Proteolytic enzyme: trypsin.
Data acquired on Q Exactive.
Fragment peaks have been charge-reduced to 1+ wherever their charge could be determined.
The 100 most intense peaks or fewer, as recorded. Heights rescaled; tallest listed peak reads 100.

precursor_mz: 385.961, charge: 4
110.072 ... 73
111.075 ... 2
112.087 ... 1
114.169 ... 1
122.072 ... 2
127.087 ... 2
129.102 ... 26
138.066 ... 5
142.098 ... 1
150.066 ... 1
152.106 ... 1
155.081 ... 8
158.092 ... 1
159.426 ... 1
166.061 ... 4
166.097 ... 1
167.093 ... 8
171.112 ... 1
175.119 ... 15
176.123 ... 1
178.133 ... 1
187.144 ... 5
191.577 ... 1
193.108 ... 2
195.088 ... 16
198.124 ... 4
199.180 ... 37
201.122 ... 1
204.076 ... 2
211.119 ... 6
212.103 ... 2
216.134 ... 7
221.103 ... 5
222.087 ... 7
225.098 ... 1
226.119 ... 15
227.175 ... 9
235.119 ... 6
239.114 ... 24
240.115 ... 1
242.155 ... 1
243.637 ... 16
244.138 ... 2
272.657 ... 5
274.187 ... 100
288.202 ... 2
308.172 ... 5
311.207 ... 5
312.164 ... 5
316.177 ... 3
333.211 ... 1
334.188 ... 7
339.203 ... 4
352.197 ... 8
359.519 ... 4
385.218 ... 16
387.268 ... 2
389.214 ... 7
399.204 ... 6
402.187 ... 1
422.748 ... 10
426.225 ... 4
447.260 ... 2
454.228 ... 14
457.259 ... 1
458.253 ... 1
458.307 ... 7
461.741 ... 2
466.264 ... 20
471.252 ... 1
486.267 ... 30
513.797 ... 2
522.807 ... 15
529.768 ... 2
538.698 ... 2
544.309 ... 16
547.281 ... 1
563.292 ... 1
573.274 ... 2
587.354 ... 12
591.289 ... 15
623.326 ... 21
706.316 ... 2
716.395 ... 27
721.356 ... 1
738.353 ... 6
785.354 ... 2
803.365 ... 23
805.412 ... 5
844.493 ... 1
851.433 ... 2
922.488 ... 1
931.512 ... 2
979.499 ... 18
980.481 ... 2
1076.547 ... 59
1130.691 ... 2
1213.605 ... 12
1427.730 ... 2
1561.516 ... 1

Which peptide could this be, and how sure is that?
* ILTHPGALDHPDVR	0.99

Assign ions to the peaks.
110.07 -> imm(H); 111.08 -> imm(H) 13C; 112.09 -> imm(R-NH3); 127.09 -> internal-PG-CO; 155.08 -> internal-PG; 158.09 -> y1-NH3+; 175.12 -> y1+; 176.12 -> y1+ 13C; 199.18 -> a2+; 211.12 -> internal-TH-CO; 221.10 -> internal-TH-H2O; 226.12 -> internal-PGA; 227.18 -> b2+; 235.12 -> internal-HP; 239.11 -> internal-TH; 240.12 -> internal-TH 13C; 243.64 -> y4++; 244.14 -> y4++ 13C; 274.19 -> y2+; 312.16 -> y5++; 334.19 -> internal-LTH-H2O; 339.20 -> internal-PGAL; 352.20 -> internal-LTH; 359.52 -> y10+++; 389.21 -> y3+; 426.23 -> y7++; 454.23 -> internal-PGALD; 461.74 -> y8++; 486.27 -> y4+; 529.77 -> y10-H2O++; 591.29 -> internal-PGALDH; 623.33 -> y5+; 738.35 -> y6+; 851.43 -> y7+; 979.50 -> y9+; 1076.55 -> y10+; 1213.61 -> y11+; 1427.73 -> y13+

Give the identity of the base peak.
m/z 274.187, ion y2+, the last 2 residues (VR), charge 1+.

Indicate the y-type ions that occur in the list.
y1, y2, y3, y4, y5, y6, y7, y8, y9, y10, y11 and y13.

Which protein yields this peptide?
Uncharacterized protein (NEMVEDRAFT_v1g115630, A7SEW2), residues 16 to 29.